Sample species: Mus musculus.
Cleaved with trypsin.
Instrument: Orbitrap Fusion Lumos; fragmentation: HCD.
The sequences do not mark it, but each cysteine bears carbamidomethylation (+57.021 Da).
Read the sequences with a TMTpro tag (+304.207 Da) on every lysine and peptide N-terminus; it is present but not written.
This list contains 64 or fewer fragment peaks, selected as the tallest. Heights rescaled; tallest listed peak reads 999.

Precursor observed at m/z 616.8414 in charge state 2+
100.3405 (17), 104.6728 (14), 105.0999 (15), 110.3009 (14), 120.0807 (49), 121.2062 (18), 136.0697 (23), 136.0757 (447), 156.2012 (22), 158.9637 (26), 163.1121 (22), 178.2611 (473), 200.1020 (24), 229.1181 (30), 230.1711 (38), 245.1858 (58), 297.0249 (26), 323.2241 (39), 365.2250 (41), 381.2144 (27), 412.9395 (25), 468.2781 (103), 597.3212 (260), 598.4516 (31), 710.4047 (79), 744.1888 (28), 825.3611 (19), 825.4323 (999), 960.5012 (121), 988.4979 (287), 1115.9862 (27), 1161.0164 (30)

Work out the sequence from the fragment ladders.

For precursor m/z 616.8414 and charge 2+: neutral mass 1231.668 Da.

b series, N-terminal end first, starting from the mass of a proton (1.007):
b1 468.2781: +467.2708 = Y with the terminal +304.21
b2 597.3212: +129.0431 = E
b3 710.4047: +113.0835 = L/I
b4 825.4323: +115.0276 = D
b5 988.4979: +163.0656 = Y
Taking water and the last b ion from MH+ leaves 226.17 = tentatively L/I + L/I

What the steps support is YELDY{226.17}; they leave the rest open. Any L could be I.

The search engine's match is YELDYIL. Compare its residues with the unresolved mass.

226.17 = IL (calculated 226.168)
The peptide's calculated mass is 1231.666 Da.

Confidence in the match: 0.95
Ions assigned:
  136.0757 imm. Y
  229.1181 LD internal
  245.1858 y2
  468.2781 b1
  597.3212 b2
  710.4047 b3
  825.4323 b4
  960.5012 a5
  988.4979 b5